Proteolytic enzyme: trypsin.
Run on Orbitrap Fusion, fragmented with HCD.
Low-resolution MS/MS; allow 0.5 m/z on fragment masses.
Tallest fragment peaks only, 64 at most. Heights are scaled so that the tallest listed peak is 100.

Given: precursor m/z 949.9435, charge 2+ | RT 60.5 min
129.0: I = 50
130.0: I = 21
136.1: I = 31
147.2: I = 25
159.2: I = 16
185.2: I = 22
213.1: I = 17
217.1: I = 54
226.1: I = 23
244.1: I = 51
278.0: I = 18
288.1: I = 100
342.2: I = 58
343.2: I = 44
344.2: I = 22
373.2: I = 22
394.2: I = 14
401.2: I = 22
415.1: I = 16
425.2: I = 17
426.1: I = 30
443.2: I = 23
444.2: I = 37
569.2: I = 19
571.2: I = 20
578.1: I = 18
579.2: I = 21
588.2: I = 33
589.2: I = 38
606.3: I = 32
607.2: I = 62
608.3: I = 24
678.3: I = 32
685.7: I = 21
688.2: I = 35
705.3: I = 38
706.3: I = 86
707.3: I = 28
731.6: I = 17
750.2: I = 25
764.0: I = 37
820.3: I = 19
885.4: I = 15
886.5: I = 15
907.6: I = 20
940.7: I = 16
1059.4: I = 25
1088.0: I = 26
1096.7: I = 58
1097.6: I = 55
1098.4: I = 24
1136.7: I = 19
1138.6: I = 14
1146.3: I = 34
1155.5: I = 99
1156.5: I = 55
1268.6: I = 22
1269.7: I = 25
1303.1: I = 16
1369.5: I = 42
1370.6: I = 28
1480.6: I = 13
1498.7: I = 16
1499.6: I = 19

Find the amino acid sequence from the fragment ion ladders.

The precursor's neutral mass is 1897.872 Da, given m/z 949.9435 and charge 2+.

Reading the y ions from the C-terminus, with water plus a proton (19.018) as the start:
y1 147.2: +128.2 = K/Q
y2 278.0: +130.8 = M
y4 569.2: +291.2 = perhaps K/Q + Y (order unknown)
y5 706.3: +137.1 = H
y6 820.3: +114.0 = N
y8 1098.4: +278.1 = perhaps D + Y, or F + M, or M + M(+15.99) (order unknown)
y9 1155.5: +57.1 = G
y10 1268.6: +113.1 = L/I
y11 1369.5: +100.9 = T
y12 1498.7: +129.2 = E
Last y -> MH+ (whole peptide): 400.2 = a gap that this step does not resolve

From the N-terminus, the b series, with one proton (1.007) as its origin:
b2 217.1: +216.1 = perhaps C + L/I, or D + T, or E + S (order unknown)
b3 288.1: +71.0 = A
b4 401.2: +113.1 = L/I

So far the sequence reads (216.1 Da)ALETLG(278.1 Da)NH(291.2 Da)M(K/Q), with masses in place of the unread parts. Mass does not tell L from I, so L stands for either.

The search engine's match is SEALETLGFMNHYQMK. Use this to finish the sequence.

SE weighs 216.075, for the gap of 216.1.
FM weighs 278.109, for the gap of 278.1.
YQ weighs 291.122, for the gap of 291.2.
Calculated mass 1897.870 Da; observed 1897.872 Da.

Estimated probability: 0.99
Ion assignments: y1-H2O 129.0 | imm(Y) 136.1 | y1 147.2 | b2 217.1 | y2 278.0 | b3 288.1 | a4 373.2 | b4 401.2 | y4 569.2 | y5-H2O 688.2 | y5 706.3 | y5 isotope 707.3 | y6 820.3 | p-H2O^2+ 940.7 | y8 1098.4 | y9 1155.5 | y9 isotope 1156.5 | y10 1268.6 | y11 1369.5 | y11 isotope 1370.6 | y12-H2O 1480.6 | y12 1498.7